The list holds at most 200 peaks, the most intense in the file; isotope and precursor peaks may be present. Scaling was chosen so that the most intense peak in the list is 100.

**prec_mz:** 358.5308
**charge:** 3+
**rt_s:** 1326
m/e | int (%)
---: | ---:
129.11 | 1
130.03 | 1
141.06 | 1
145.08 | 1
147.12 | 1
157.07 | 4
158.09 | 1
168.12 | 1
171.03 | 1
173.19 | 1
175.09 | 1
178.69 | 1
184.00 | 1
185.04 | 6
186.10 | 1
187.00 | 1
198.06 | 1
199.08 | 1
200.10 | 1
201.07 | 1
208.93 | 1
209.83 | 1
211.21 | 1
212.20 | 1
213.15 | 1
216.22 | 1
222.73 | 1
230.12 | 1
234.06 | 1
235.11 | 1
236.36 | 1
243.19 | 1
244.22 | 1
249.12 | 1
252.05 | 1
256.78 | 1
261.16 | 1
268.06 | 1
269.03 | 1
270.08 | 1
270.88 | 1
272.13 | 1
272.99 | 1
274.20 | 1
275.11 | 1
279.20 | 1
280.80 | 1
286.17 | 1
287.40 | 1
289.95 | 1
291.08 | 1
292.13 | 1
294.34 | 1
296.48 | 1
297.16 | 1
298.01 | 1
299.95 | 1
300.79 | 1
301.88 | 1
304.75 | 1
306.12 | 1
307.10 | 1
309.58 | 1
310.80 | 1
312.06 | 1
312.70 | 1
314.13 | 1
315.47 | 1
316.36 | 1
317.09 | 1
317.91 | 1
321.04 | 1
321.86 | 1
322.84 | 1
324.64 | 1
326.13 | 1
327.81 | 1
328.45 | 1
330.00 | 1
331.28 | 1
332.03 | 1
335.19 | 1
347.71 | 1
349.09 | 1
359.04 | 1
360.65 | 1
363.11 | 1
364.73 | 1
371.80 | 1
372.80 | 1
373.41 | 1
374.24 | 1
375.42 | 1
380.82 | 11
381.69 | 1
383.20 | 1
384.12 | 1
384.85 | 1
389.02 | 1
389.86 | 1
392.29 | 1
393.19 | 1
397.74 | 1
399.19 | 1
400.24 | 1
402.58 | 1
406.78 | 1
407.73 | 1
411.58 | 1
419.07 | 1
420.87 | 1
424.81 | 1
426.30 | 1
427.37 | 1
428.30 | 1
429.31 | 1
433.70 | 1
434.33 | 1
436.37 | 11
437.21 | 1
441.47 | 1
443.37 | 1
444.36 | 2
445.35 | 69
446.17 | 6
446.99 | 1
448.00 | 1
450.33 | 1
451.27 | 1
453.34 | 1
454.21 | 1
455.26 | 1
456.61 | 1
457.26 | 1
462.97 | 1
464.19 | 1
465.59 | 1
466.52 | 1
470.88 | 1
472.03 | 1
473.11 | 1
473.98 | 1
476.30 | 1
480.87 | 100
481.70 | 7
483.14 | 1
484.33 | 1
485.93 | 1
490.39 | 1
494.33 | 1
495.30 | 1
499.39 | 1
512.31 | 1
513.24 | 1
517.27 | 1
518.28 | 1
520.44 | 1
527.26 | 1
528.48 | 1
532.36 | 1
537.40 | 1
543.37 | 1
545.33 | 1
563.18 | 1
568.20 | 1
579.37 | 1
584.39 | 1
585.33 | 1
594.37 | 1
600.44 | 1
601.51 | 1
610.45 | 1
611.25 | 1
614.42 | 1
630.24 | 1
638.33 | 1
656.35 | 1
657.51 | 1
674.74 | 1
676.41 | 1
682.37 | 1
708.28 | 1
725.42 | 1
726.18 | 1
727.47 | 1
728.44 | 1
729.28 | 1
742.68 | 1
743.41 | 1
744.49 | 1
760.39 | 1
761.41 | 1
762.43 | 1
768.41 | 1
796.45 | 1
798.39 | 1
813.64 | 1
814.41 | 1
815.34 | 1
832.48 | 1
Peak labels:
380.82  y6++
445.35  y7++
480.87  y8++
185.04  b2
436.37  y7-H2O++
157.07  a2
Candidates:
  IAEC[Carbamidomethyl]RPISK (99%)
Monoisotopic mass: 1072.5699 Da
Precursor error: +0.6 ppm
Backbone bonds with an ion: 3 of 8
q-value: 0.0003
Stretches of unproven order: C4-K9

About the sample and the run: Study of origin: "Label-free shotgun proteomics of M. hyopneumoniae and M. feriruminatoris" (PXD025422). The study's record names Mesomycoplasma hyopneumoniae 232 and Mycoplasma feriruminatoris. Conditions of this sample: strain: 232; material: cells; medium: Hayflick medium without glucose with 0.5% sodium pyruvate; time: 48 h growth. Proteins were digested with trypsin. MS2 spectra: CID, acquired on LTQ Orbitrap Velos. Expect fragment mass errors of up to 0.5 m/z.